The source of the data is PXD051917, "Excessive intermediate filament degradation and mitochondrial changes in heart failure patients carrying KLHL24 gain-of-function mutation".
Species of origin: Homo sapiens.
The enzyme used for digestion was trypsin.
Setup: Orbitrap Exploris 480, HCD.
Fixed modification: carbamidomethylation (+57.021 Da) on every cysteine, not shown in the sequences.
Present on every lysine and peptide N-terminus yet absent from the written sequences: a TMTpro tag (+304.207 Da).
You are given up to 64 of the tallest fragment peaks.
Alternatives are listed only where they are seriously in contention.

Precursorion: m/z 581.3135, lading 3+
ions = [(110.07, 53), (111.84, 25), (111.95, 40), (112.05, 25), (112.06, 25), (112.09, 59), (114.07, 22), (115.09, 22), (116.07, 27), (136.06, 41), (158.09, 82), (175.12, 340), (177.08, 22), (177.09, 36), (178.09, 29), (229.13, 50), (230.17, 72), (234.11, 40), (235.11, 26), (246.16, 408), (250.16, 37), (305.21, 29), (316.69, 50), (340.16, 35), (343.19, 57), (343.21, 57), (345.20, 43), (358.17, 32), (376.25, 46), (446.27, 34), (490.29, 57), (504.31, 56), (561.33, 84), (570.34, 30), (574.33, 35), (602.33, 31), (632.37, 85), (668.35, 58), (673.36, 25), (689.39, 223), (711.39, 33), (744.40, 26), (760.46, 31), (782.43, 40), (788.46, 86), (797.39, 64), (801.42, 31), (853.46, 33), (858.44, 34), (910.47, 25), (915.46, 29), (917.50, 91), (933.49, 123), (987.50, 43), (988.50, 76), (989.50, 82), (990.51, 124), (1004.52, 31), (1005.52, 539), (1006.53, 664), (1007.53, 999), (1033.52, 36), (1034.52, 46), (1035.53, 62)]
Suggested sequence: AQQEQAAHQASLR, fairly confident
Modified residues: only the fixed ones
Monoisotopic mass: 1740.9192 Da
Intensity explained: 16%
Cleavages seen: 9 of 12
Species: Homo sapiens
Measured neutral mass: 1740.919 Da
Peaks accounted for: [(110.07, "imm. H"), (112.09, "imm. R-NH3"), (158.09, "y1-NH3"), (175.12, "y1"), (305.21, "tag ion"), (376.25, "b1"), (446.27, "y4"), (504.31, "b2"), (574.33, "y5"), (632.37, "b3"), (711.39, "y6"), (782.43, "y7"), (853.46, "y8")]
Looks chimeric with: GGAAAGVEAR, 2+, precursor 581.83. Ions: y2 246.16, b3 490.29, b4 561.33, y6 602.33, y7 673.36, b6 689.39, y8 744.40, b7 788.46, y9 801.42, b8 917.50